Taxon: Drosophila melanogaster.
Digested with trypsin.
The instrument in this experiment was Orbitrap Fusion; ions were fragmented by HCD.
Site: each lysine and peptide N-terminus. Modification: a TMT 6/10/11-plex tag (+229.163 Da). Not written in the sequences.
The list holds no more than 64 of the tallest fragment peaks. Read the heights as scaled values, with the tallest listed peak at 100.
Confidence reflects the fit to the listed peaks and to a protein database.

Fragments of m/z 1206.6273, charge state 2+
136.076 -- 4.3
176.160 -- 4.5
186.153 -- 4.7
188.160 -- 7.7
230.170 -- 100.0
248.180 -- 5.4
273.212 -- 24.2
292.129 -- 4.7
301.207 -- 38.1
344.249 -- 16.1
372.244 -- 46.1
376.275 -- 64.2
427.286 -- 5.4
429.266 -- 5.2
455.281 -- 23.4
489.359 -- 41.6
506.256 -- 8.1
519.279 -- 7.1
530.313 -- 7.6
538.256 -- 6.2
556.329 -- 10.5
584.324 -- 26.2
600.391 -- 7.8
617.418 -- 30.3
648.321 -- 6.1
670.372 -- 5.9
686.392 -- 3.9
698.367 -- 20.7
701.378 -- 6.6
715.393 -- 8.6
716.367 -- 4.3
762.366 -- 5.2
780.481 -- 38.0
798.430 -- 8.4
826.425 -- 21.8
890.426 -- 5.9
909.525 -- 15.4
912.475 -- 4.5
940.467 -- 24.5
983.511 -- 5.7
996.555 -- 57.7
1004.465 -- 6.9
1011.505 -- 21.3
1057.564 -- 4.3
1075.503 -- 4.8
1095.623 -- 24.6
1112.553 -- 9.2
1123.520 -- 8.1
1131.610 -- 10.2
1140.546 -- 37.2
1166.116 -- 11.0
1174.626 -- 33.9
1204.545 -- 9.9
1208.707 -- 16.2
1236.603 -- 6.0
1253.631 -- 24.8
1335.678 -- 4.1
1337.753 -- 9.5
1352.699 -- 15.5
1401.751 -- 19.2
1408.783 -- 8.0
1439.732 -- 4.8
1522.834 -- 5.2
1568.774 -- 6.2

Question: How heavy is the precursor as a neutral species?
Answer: Mass (neutral) 2411.240 Da, computed as (m/z − 1.00728) × 2.

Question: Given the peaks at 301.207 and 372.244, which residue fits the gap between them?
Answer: Between the peaks lies a gap of 71.037, matching alanine (A), for which the residue mass is 71.037.

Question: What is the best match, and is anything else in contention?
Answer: AAM(+15.99)ENQNAELVSEYQLK (0.99)

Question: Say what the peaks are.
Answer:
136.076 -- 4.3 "imm Y"
176.160 -- 4.5 "?"
186.153 -- 4.7 "?"
188.160 -- 7.7 "?"
230.170 -- 100.0 "whole tag"
248.180 -- 5.4 "?"
273.212 -- 24.2 "a1"
292.129 -- 4.7 "int YQ"
301.207 -- 38.1 "b1"
344.249 -- 16.1 "a2"
372.244 -- 46.1 "b2"
376.275 -- 64.2 "y1"
427.286 -- 5.4 "?"
429.266 -- 5.2 "?"
455.281 -- 23.4 "b3-CH4SO"
489.359 -- 41.6 "y2"
506.256 -- 8.1 "?"
519.279 -- 7.1 "b3"
530.313 -- 7.6 "?"
538.256 -- 6.2 "?"
556.329 -- 10.5 "?"
584.324 -- 26.2 "b4-CH4SO"
600.391 -- 7.8 "y3-NH3"
617.418 -- 30.3 "y3"
648.321 -- 6.1 "b4"
670.372 -- 5.9 "?"
686.392 -- 3.9 "?"
698.367 -- 20.7 "b5-CH4SO"
701.378 -- 6.6 "?"
715.393 -- 8.6 "?"
716.367 -- 4.3 "?"
762.366 -- 5.2 "b5"
780.481 -- 38.0 "y4"
798.430 -- 8.4 "?"
826.425 -- 21.8 "b6-CH4SO"
890.426 -- 5.9 "b6"
909.525 -- 15.4 "y5"
912.475 -- 4.5 "?"
940.467 -- 24.5 "b7-CH4SO"
983.511 -- 5.7 "?"
996.555 -- 57.7 "y6"
1004.465 -- 6.9 "b7"
1011.505 -- 21.3 "b8-CH4SO"
1057.564 -- 4.3 "?"
1075.503 -- 4.8 "b8"
1095.623 -- 24.6 "y7"
1112.553 -- 9.2 "?"
1123.520 -- 8.1 "?"
1131.610 -- 10.2 "?"
1140.546 -- 37.2 "b9-CH4SO"
1166.116 -- 11.0 "?"
1174.626 -- 33.9 "p-CH4SO++"
1204.545 -- 9.9 "b9"
1208.707 -- 16.2 "y8"
1236.603 -- 6.0 "?"
1253.631 -- 24.8 "b10-CH4SO"
1335.678 -- 4.1 "?"
1337.753 -- 9.5 "y9"
1352.699 -- 15.5 "b11-CH4SO"
1401.751 -- 19.2 "?"
1408.783 -- 8.0 "y10"
1439.732 -- 4.8 "b12-CH4SO"
1522.834 -- 5.2 "y11"
1568.774 -- 6.2 "b13-CH4SO"

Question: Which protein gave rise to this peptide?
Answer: Epidermal growth factor receptor pathway substrate clone 15, isoform A (Eps-15, Q9W111), residues 604 to 620.